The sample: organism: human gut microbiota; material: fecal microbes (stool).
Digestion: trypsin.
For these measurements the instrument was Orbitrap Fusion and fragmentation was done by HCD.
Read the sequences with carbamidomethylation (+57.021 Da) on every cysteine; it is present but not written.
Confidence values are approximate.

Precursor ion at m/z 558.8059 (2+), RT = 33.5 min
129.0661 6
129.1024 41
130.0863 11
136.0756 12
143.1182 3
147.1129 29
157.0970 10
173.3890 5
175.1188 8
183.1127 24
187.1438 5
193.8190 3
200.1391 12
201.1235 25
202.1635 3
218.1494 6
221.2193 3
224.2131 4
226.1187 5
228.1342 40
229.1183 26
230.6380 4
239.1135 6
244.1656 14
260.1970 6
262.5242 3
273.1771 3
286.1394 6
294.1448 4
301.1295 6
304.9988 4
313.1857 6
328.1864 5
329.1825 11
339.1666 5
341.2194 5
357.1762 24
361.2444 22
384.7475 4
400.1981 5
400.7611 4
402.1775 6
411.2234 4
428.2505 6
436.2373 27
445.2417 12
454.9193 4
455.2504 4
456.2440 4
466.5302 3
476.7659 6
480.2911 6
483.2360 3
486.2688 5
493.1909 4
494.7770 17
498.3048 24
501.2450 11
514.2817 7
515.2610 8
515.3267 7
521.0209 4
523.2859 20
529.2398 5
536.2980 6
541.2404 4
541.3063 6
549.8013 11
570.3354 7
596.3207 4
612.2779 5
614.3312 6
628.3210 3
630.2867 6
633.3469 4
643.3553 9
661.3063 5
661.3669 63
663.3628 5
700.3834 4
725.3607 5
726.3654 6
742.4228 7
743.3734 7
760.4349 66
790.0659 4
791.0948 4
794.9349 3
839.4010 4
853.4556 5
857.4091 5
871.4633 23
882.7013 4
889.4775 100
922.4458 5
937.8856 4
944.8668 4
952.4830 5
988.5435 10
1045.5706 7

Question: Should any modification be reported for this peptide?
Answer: No modifications to list.

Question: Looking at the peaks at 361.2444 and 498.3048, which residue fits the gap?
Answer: The observed gap, 137.0604, agrees with the residue mass of histidine (H), 137.0589.

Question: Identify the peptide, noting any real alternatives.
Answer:
- AGVEVYHTLK (confident)

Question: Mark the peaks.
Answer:
129.07: b2
129.10: y1-18
130.09: y1-17
136.08: Imm-Y
147.11: y1
157.10: int. GV
200.14: a3
201.12: int. VE-28
228.13: b3
229.12: int. VE
239.11: int. HT
260.20: y2
286.14: int. GVE
301.13: int. YH
328.19: int. VEV
329.18: a4
339.17: b4-18
357.18: b4
361.24: y3
400.20: int. VYH
402.18: int. YHT
428.25: a5
436.24: y7-18^2
445.24: y7^2
456.24: b5
480.29: y4-18
486.27: y8-17^2
494.78: y8^2
498.30: y4
501.25: int. VYHT
514.28: y9-18^2
515.26: int. YHTL
523.29: y9^2
529.24: int. EVYH
549.80: precursor-18^2
643.36: y5-18
661.37: y5
742.42: y6-18
760.43: y6
839.40: b8-18
857.41: b8
871.46: y7-18
889.48: y7
952.48: b9-18
988.54: y8
1045.57: y9